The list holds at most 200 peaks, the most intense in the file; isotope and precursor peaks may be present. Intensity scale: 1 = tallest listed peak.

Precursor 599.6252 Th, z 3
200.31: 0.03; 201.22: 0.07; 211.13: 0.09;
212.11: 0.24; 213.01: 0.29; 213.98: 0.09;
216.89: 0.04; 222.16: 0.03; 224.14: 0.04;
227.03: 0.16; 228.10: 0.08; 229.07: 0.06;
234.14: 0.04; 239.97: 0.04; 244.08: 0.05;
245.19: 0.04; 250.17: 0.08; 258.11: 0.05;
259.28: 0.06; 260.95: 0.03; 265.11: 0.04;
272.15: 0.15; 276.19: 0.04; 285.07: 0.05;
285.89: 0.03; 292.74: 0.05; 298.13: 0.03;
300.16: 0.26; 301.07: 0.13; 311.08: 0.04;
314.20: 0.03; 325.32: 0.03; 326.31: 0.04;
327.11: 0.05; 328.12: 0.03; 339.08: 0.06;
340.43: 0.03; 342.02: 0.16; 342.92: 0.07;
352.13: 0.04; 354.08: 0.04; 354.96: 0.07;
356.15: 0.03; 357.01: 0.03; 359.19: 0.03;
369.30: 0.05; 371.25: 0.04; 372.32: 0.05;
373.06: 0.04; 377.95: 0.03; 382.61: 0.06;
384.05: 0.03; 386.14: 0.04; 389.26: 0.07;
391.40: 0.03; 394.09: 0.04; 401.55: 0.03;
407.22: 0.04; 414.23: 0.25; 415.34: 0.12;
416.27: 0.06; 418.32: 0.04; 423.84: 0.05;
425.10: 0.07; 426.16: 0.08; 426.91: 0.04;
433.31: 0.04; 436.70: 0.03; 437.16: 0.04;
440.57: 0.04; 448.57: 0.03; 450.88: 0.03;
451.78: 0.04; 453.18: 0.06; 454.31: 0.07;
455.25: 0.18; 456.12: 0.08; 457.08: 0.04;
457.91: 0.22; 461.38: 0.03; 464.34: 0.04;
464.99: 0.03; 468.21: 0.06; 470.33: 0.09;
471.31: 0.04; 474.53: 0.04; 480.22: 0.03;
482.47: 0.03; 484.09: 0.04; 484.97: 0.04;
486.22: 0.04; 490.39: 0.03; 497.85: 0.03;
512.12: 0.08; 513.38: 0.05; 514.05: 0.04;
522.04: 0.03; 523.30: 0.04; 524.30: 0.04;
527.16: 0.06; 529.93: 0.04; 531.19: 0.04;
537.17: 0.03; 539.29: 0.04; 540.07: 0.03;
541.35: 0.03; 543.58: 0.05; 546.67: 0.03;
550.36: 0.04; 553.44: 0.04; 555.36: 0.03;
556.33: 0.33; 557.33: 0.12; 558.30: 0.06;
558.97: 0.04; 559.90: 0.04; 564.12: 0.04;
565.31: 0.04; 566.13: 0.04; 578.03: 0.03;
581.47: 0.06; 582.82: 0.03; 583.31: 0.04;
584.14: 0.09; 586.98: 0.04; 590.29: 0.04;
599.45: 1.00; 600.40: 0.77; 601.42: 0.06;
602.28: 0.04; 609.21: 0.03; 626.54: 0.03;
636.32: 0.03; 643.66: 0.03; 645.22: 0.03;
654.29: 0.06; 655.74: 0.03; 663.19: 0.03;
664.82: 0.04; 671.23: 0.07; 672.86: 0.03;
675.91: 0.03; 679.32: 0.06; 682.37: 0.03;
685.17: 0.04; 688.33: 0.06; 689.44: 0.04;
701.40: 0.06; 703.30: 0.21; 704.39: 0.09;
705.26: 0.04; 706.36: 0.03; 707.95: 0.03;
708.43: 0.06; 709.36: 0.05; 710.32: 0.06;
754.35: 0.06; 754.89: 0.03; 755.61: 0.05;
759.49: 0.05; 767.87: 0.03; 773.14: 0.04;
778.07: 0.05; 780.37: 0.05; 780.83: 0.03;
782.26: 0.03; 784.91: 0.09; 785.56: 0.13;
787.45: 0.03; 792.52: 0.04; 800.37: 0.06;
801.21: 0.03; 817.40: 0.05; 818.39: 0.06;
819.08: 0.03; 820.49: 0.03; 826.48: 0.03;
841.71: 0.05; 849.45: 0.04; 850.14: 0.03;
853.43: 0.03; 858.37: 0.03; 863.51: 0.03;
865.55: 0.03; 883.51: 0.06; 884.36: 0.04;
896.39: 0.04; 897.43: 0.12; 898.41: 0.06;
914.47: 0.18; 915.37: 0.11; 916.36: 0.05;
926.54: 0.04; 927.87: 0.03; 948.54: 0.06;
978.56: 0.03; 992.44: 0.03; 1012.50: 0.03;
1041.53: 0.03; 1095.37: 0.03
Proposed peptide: IWNLGSPDPNFTLDAH (99%)
Mods: none
Precursor error: +0.5 ppm
Intensity explained: 20%
Backbone bonds with an ion: 9 of 15
Measured neutral mass: 1795.854 Da
Specificity: one end was not made by the enzyme
Order not shown by the fragments: I1-W2, L4-D8, A15-H16
Annotated peaks: {"556.33": "y5", "300.16": "b2", "414.23": "b3", "457.91": "y8 2+", "703.30": "y6", "914.47": "y8", "455.25": "y4", "227.03": "y2", "342.02": "y3", "272.15": "a2", "557.33": "y5 13C", "915.37": "y8 13C", "704.39": "y6 13C", "883.51": "b8", "817.40": "y7", "884.36": "b8 13C", "1012.50": "y9-NH3"}

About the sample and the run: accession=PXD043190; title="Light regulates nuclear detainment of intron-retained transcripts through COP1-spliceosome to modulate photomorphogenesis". The sample comes from Arabidopsis thaliana. Experimental condition: genotype: DCS6 overexpression (YFP tag); treatment: immunoprecipitation bait DCS6 (YFP tag). The protein sample was treated with trypsin for digestion. Mass spectrometer Orbitrap Fusion, fragmentation HCD. Expect fragment mass errors of up to 0.5 m/z.